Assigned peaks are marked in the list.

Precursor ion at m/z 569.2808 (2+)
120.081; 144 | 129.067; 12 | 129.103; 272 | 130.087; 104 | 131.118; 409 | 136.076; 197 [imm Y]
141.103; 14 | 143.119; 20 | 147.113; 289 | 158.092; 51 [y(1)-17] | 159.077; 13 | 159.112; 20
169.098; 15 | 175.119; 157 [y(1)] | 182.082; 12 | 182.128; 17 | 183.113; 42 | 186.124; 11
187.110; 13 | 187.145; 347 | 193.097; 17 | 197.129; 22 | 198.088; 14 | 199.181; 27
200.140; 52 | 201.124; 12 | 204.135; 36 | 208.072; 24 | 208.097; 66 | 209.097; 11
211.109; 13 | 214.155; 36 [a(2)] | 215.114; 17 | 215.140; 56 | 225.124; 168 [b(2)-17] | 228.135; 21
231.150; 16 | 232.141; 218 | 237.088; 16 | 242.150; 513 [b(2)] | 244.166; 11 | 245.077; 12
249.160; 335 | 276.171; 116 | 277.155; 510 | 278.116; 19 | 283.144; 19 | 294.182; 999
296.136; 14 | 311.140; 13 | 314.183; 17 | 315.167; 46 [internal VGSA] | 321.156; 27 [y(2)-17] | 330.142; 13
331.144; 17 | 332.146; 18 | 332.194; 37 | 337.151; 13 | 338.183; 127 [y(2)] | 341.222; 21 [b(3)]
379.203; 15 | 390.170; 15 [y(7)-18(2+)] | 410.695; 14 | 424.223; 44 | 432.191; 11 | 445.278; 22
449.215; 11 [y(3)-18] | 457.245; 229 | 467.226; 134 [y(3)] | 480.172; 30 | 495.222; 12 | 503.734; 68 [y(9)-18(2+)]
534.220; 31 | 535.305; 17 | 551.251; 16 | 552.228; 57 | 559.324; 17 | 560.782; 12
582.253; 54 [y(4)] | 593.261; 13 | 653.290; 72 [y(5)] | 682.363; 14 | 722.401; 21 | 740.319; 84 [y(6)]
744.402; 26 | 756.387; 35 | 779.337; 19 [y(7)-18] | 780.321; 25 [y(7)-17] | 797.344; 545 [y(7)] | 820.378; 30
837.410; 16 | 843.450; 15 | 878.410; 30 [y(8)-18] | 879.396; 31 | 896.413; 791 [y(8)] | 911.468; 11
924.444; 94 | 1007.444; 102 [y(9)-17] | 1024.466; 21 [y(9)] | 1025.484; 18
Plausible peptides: {"LQVGSADEYR": 0.99}
Mods: none | Theoretical neutral mass: 1136.5462 Da | Error: +0.7 ppm | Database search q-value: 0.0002 | Protein match: T-complex protein 1 subunit epsilon (101743807, A0A8R1WPM8) | Organism: Bombyx mori | Residues the ladder does not order: none

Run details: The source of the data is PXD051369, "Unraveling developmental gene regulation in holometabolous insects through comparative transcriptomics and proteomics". Species: Bombyx mori. Recorded for this sample: material: whole animal; time: pupa, day 3 post-pupation; stage: pupa. Proteins were proteolysed with trypsin. For these measurements the instrument was Orbitrap Exploris 480 and fragmentation was done by HCD.